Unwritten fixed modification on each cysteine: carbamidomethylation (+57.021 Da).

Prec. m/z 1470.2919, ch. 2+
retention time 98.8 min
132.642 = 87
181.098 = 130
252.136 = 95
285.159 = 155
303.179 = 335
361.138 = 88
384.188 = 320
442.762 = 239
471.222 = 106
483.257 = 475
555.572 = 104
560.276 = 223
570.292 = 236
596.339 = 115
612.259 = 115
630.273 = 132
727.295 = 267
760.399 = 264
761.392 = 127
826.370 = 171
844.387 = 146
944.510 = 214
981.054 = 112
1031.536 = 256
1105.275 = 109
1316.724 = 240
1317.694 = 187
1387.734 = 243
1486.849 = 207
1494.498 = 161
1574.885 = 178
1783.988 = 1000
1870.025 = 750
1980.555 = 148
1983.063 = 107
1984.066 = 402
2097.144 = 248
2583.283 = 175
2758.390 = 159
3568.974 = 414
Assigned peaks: 303.179 -> y2 +QR, 560.276 -> y5 +GAE, 760.399 -> y7 +SL, 944.510 -> y9 +AL, 1031.536 -> y10 +S, 1316.724 -> y13 +TAL, 1387.734 -> y14 +A, 1486.849 -> y15 +V, 1783.988 -> y18 +PLS, 361.138 -> b4, 630.273 -> b7 +PTA, 612.259 -> b7-H2O, 727.295 -> b8-NH3, 826.370 -> b9-NH3, 384.188 -> int PTAN, 483.257 -> int PTANV, 596.339 -> int PTANVL
Shortlist:
#1 SGESPTANVLLSPLSVATALSALSLGAEQR, 0.90
Mods: none
Calculated monoisotopic mass: 2938.5611 Da
Precursor mass error: +2.8 ppm
Share of listed intensity explained: 50%
Cleavages seen: 11 of 29
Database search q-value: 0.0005
From protein: Pigment epithelium-derived factor (SERPINF1, Q95121)
Residues whose order the peaks leave open: S1-S4, P5-A7, N8-S12, P13-S15, T18-L20, A22-L23, S24-L25, G26-E28, Q29-R30

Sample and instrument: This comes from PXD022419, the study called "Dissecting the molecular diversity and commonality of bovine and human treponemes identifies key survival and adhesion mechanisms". Digestion was done with trypsin. Run on Q Exactive.